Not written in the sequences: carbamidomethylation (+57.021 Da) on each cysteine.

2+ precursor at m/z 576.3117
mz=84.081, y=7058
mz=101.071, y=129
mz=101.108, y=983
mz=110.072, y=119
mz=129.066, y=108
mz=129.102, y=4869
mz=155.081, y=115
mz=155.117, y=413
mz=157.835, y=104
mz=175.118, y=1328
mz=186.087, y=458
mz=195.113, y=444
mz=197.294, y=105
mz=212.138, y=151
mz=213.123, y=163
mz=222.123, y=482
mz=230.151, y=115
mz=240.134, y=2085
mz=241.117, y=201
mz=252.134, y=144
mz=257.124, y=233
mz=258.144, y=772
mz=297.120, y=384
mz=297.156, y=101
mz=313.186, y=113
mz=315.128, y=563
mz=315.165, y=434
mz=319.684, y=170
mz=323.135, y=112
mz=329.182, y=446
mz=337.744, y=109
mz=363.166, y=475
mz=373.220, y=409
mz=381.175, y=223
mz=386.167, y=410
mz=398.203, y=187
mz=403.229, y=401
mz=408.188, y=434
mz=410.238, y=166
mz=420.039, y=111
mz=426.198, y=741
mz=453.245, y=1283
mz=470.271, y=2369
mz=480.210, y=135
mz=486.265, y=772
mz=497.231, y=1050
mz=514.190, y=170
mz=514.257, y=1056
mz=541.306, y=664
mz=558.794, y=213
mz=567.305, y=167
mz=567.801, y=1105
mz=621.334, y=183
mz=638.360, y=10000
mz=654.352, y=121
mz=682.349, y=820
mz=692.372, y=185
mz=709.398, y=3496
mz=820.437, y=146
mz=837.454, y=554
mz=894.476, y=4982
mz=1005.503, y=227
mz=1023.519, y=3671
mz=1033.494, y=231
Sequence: KEGQAPAPPTR (confidence 0.99)
Mass error: -0.5 ppm
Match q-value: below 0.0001
Protein match: Scinderin (Scin, Q60604)
Position in protein: 501-511
Order not shown by the fragments: P9-T10
Matched peaks: y6 at 638.36, imm. K-NH3 at 84.08, y9 at 894.48, y10 at 1023.52, y7 at 709.40, y4 at 470.27, b2-H2O at 240.13, y1 at 175.12, y4-NH3 at 453.25, precursor-NH3²⁺ at 567.80, b5 at 514.26, b5-NH3 at 497.23, a1 at 101.11, b7 at 682.35, b2 at 258.14, a5 at 486.27, b4-NH3 at 426.20, y5 at 541.31, internal EGQ at 315.13, y8 at 837.45, internal GQ at 186.09, internal PP at 195.11, b3 at 315.17, internal EGQA at 386.17, y3 at 373.22, internal EGQ-H2O at 297.12, internal GQA at 257.12, y10-H2O at 1005.50, b2-NH3 at 241.12, y7-NH3 at 692.37, y6-NH3 at 621.33, y6²⁺ at 319.68, precursor-H2O²⁺ at 567.31, imm. Q at 101.07, a7 at 654.35, a2 at 230.15, b3-H2O at 297.16

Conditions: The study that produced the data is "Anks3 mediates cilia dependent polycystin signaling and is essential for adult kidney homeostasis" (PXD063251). Sample origin: Mus musculus. Sample conditions: strain: Pkd1 flox/flox; Pax8rtTA; TetOCre; material: primary kidney cell culture; extract: anti-Anks3 immunoprecipitate, 75 kDa gel band. Proteins were subjected to digestion with trypsin. Acquired on Q Exactive Plus.